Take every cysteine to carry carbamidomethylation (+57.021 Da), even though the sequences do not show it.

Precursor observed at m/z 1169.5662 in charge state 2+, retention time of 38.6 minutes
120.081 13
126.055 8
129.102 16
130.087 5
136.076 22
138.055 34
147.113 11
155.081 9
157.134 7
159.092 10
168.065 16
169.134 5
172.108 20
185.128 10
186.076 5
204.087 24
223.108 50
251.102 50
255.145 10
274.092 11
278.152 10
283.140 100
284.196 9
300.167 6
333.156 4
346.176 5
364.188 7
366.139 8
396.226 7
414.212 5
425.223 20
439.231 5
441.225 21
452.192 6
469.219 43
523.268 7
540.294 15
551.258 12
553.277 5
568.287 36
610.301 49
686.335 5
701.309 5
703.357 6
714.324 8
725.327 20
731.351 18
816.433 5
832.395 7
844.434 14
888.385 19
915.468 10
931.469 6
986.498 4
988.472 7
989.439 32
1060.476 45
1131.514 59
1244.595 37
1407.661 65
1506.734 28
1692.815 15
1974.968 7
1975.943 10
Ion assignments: 147.11 = y1+ +K, 278.15 = y2+ +M, 425.22 = y3+ +F, 553.28 = y4+ +Q, 610.30 = y5+ +G, 725.33 = y6+ +D, 888.39 = y7+ +Y, 989.44 = y8+ +T, 1060.48 = y9+ +A, 1131.51 = y10+ +A, 1244.60 = y11+ +L, 1407.66 = y12+ +Y, 1506.73 = y13+ +V, 1692.82 = y14+ +W, 1974.97 = y17+ +PGQ, 251.10 = b2+ +SY, 364.19 = b3+ +L, 832.40 = b7+, 931.47 = b8+ +V, 129.10 = y1-H2O+, 130.09 = y1-NH3+, 346.18 = b3-H2O+, 223.11 = a2+, 155.08 = int. PG, 157.13 = int. LA-CO, 185.13 = int. LA, 283.14 = int. PGQ, 333.16 = int. GQF, 396.23 = int. LPGQ, 414.21 = int. QWV, 469.22 = int. PGQW, 568.29 = int. PGQWV, 731.35 = int. PGQWVY, 120.08 = immonium F, 136.08 = immonium Y, 159.09 = immonium W
Candidates: {"SYLPGQWVYLAATYDGQFMK": 0.99}
Modified residues: none
Formula: C111H156N24O30S
Theoretical neutral mass: 2337.1140 Da
Mass error: +1.6 ppm
Bond coverage: 16 of 19
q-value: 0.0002
Protein: Pappalysin-1 (PAPPA, Q13219)
Position in protein: 190-209
Observed mass: 2337.118 Da

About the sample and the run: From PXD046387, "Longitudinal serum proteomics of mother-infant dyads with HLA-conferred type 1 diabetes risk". Organism of origin: Homo sapiens. The sample: material: serum; clinical group: HLA-conferred type 1 diabetes risk; time: time of delivery. The digestion used trypsin. Mass spectrometer: Q Exactive HF. Fragmentation method: HCD.